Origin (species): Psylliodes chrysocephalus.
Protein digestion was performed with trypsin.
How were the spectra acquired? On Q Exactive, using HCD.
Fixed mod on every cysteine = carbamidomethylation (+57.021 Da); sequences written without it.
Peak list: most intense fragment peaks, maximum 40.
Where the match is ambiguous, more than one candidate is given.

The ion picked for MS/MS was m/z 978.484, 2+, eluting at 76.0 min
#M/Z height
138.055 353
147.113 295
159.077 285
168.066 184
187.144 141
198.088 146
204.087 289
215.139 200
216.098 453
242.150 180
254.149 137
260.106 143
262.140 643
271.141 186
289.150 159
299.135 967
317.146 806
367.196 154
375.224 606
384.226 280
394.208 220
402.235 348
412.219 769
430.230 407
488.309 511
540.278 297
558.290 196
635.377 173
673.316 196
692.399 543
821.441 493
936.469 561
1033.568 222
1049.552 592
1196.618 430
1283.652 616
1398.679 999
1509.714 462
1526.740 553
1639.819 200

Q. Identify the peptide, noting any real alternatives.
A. TGGTLQDSFLDEGFLLDK, probability 99%

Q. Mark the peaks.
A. 1398.679 -> y12+; 299.135 -> b4-H2O+; 317.146 -> b4+; 412.219 -> b5-H2O+; 262.140 -> y2+; 1283.652 -> y11+; 375.224 -> y3+; 1049.552 -> y9+; 936.469 -> y8+; 1526.740 -> y13+; 692.399 -> y6+; 488.309 -> y4+; 821.441 -> y7+; 1509.714 -> y13-NH3+; 216.098 -> b3+; 1196.618 -> y10+; 430.230 -> b5+; 402.235 -> a5+; 540.278 -> b6-H2O+; 147.113 -> y1+; 159.077 -> b2+; 215.139 -> internal TL; 1639.819 -> y14+; 673.316 -> b7+; 558.290 -> b6+; 242.150 -> internal LQ; 635.377 -> y5+; 289.150 -> a4+; 198.088 -> b3-H2O+; 187.144 -> internal TL-CO

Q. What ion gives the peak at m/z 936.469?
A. m/z 936.469 represents y8+, namely the last 8 residues (DEGFLLDK), charge 1+.

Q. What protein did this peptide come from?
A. T-complex protein 1 subunit beta (PSYICH_LOCUS1455, A0A9P0G3Q7), residues 204 to 221.

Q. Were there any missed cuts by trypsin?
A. The peptide contains none.

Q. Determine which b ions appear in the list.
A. b2, b3, b4, b5, b6 and b7.